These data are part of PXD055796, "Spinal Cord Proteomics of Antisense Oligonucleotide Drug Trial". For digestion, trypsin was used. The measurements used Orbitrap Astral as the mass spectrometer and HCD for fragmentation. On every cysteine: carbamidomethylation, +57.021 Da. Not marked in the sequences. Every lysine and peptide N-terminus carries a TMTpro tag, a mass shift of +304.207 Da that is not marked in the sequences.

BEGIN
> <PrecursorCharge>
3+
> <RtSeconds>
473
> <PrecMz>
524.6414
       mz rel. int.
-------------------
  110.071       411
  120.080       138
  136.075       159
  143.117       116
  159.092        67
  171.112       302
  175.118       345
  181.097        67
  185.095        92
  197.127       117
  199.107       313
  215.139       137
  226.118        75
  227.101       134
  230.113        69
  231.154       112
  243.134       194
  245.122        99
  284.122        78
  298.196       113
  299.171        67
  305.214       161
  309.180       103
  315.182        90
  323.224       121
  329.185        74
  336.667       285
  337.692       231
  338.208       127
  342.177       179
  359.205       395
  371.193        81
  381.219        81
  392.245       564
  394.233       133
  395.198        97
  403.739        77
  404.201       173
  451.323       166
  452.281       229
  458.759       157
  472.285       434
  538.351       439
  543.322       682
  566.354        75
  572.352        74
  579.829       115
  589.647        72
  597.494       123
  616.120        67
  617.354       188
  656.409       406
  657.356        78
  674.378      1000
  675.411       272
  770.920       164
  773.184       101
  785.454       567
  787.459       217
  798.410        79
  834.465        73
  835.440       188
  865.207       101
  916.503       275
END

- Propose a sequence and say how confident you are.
  #1 SPQGLELALPSR - 0.99

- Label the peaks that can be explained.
  175.12 = y1+ | 359.21 = y3+ | 472.29 = y4+ | 543.32 = y5+ | 656.41 = y6+ | 785.45 = y7+ | 392.25 = b1+ | 617.35 = b3+ | 674.38 = b4+ | 787.46 = b5+ | 916.50 = b6+ | 245.12 = y2-NH3+ | 342.18 = y3-NH3+ | 657.36 = b4-NH3+ | 143.12 = int(GL-CO) | 171.11 = int(GL) | 215.14 = int(LE-CO) | 226.12 = int(PQ) | 243.13 = int(LE) | 299.17 = int(QGL) | 305.21 = whole tag

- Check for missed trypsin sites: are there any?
  Zero.

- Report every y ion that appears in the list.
  y1, y3, y4, y5, y6 and y7.